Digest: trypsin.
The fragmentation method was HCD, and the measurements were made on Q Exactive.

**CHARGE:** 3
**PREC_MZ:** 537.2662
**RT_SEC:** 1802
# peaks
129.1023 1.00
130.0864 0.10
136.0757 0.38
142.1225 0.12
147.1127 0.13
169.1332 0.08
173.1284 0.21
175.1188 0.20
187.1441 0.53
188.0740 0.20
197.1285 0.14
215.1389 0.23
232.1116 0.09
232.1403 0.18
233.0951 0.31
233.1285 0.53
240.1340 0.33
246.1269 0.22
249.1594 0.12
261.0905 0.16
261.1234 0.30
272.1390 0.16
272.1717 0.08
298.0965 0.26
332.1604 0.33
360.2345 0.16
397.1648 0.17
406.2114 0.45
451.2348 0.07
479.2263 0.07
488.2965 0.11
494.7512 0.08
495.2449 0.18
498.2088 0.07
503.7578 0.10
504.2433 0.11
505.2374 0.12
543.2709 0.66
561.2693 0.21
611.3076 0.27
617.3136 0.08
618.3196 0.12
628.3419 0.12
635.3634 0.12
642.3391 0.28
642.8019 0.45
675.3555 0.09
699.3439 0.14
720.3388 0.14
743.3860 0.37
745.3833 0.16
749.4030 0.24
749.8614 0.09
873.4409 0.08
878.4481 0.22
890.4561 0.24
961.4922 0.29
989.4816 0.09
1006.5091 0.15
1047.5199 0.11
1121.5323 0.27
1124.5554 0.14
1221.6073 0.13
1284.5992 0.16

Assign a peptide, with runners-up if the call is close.
MEKPYAFTVHC(cam)VK (99%)

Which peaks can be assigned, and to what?
147.11: y1
406.21: y3
543.27: y4
272.14: y4++
642.34: y5
743.39: y6
890.46: y7
961.49: y8
1124.56: y9
1221.61: y10
611.31: y10++
675.36: y11++
261.09: b2
720.34: b6
129.10: y1-H2O
130.09: y1-NH3
233.10: a2
332.16: internal PYA
397.16: internal VHC(cam)
479.23: internal PYAF
136.08: imm. Y
Likely co-fragmented peptide: ITIYDQENFQGKR, 3+, precursor 537.94. Ions: y1 175.12, b2 215.14, y3 360.23, y4 488.30, y5 635.36, y6 749.40, y7 878.45, y8 1006.51, y9 1121.53, y10 1284.60